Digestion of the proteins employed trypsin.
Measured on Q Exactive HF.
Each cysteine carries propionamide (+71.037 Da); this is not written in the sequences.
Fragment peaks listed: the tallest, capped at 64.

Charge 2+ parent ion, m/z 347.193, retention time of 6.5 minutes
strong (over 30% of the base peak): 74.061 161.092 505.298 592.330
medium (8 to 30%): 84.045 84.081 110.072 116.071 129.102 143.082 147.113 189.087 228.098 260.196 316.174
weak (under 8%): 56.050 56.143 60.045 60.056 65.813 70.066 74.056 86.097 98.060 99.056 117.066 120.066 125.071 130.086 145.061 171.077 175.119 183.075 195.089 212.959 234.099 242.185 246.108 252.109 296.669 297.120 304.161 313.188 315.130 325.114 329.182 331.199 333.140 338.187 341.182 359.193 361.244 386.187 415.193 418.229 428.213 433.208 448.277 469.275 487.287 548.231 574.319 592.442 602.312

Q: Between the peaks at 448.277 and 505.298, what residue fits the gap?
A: Peak-to-peak difference 57.021; matches glycine (G), residue mass 57.021.

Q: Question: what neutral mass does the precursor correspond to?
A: Using (m/z − 1.00728) × 2, the mass is 692.371 Da.

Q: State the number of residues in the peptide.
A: 7 residues.

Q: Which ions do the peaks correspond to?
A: 147.113 (y1 +K) | 260.196 (y2 +I) | 361.244 (y3 +T) | 448.277 (y4 +S) | 505.298 (y5 +G) | 592.330 (y6 +S) | 296.669 (y6^2) | 189.087 (b2 +TS) | 246.108 (b3 +G) | 333.140 (b4 +S) | 129.102 (y1-H2O) | 130.086 (y1-NH3) | 242.185 (y2-H2O) | 487.287 (y5-H2O) | 574.319 (y6-H2O) | 171.077 (b2-H2O) | 228.098 (b3-H2O) | 315.130 (b4-H2O) | 74.061 (a1) | 161.092 (a2) | 338.187 (parent-H2O^2) | 117.066 (int. SG-CO) | 145.061 (int. SG) | 359.193 (int. GSTI) | 60.045 (imm(S)) | 84.081 (imm(K-NH3)) | 86.097 (imm(L/I))

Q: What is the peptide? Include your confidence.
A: TSGSTIK, probability 99%

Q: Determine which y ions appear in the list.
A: y1, y2, y3, y4, y5 and y6.

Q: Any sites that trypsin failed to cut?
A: None present.

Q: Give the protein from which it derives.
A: ATP synthase F(1) complex subunit epsilon, mitochondrial (ATP5F1E, P05632), residues 38 to 44; it is shared, with other genes numbering 1.